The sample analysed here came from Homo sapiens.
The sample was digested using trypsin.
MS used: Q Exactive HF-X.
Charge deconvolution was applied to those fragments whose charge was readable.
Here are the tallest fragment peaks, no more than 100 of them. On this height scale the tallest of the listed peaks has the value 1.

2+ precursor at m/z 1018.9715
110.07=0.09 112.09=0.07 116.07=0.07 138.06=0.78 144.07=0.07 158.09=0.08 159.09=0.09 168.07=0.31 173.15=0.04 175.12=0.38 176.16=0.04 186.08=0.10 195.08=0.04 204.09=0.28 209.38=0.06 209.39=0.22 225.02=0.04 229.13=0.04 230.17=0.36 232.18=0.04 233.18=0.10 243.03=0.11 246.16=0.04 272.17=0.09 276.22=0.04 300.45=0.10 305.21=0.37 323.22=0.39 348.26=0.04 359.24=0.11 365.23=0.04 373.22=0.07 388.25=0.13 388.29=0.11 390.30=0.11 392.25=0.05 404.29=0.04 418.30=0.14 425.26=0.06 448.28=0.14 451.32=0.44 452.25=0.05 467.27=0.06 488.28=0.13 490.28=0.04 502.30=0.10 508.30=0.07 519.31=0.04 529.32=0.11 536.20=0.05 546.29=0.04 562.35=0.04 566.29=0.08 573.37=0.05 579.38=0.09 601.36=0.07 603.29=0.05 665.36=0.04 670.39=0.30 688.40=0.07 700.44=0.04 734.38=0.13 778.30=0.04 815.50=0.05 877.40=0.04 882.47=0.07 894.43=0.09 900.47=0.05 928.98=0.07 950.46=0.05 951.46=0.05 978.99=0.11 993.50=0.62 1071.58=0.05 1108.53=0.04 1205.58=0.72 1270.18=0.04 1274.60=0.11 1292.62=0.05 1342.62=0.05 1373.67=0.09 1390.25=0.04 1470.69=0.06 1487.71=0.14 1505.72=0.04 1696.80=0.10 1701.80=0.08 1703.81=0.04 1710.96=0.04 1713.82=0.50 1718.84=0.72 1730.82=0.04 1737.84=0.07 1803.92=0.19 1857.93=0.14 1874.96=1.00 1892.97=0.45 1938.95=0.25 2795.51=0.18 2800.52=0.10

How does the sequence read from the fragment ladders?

For precursor m/z 1018.9715 and charge 2+: neutral mass 2035.928 Da.

y ladder from the C-terminus, baseline water + proton = 19.018:
y1 175.12: +156.10 = R
y2 246.16: +71.04 = A
y3 359.24: +113.08 = L/I
y4 488.28: +129.04 = E
y(n) 894.43: +406.15 = a gap (residues unknown)
y(n) 993.50: +99.07 = V
y(n) 1108.53: +115.03 = D
y(n) 1205.58: +97.05 = P
From the final y ion to the whole peptide (MH+): 831.36 = a gap (residues unknown)

Starting from a proton (1.007), the b series reads from the N-terminus:
b1 452.25: +451.24 = M(+15.99) with the terminal +304.21
b2 566.29: +114.04 = N
b3 665.36: +99.07 = V

Joining the ladders at b 665.36 and y 1205.58: 167.00 = S(+79.97)

Result: [+304.2071]-M[+15.9949]NVS[+79.9663]PDV(406.15 Da)ELAR, incomplete where a mass is shown. Mass does not tell L from I, so L stands for either.

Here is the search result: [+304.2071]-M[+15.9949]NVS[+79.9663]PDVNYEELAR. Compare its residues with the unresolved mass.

The gap of 406.15 is NYE, calculated 406.149.
Calculated mass 2035.925 Da; observed 2035.928 Da.

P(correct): 0.99
Peak assignments: 1205.58 [y10]; 993.50 [y8]; 175.12 [y1]; 305.21 [intact tag]; 1487.71 [y13-98]; 734.38 [b4-98]; 488.28 [y4]; 359.24 [y3]; 1274.60 [y11-98]; 502.30 [b2-64]; 894.43 [y7]; 1373.67 [y12-98]; 566.29 [b2]; 158.09 [y1-17]; 601.36 [b3-64]; 112.09 [imm. R-17]; 452.25 [b1]; 536.20 [int(NYEE)]; 603.29 [y10^2+]; 665.36 [b3]; 1108.53 [y9]; 877.40 [y7-17]; 229.13 [y2-17]; 246.16 [y2]